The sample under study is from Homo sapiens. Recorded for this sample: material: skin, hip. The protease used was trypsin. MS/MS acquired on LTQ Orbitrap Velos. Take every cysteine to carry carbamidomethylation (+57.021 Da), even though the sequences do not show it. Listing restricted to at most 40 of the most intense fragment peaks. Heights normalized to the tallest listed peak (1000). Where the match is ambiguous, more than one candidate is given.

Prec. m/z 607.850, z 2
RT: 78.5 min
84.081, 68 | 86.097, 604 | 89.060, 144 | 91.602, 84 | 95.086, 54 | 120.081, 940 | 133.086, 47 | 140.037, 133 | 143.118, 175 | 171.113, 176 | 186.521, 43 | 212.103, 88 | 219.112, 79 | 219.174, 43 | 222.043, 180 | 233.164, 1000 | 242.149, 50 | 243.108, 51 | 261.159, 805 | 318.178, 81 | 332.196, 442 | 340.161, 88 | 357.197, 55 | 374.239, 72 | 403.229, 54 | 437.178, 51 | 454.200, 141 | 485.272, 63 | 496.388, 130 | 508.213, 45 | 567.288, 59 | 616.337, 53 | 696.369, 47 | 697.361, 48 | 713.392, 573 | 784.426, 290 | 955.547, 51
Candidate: LFAVAPNQNLK
Est. probability: 99%
Formula: C56H91N15O15
Calculated mass: 1213.6819 Da
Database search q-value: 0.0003
Precursor neutral mass: 1213.685 Da
Interpreted peaks:
84.081, 68 <immonium K-NH3> | 86.097, 604 <immonium L/I> | 89.060, 144 <unknown> | 91.602, 84 <unknown> | 95.086, 54 <unknown> | 120.081, 940 <immonium F> | 133.086, 47 <unknown> | 140.037, 133 <unknown> | 143.118, 175 <internal AV-CO> | 171.113, 176 <internal AV> | 186.521, 43 <unknown> | 212.103, 88 <internal PN> | 219.112, 79 <internal FA> | 219.174, 43 <unknown> | 222.043, 180 <unknown> | 233.164, 1000 <a2> | 242.149, 50 <internal AVA> | 243.108, 51 <internal NQ> | 261.159, 805 <b2> | 318.178, 81 <internal FAV> | 332.196, 442 <b3> | 340.161, 88 <internal PNQ> | 357.197, 55 <y6++> | 374.239, 72 <y3> | 403.229, 54 <unknown> | 437.178, 51 <unknown> | 454.200, 141 <internal PNQN> | 485.272, 63 <y4-NH3> | 496.388, 130 <unknown> | 508.213, 45 <unknown> | 567.288, 59 <internal PNQNL> | 616.337, 53 <y5> | 696.369, 47 <b7-NH3> | 697.361, 48 <unknown> | 713.392, 573 <b7> | 784.426, 290 <y7> | 955.547, 51 <unknown>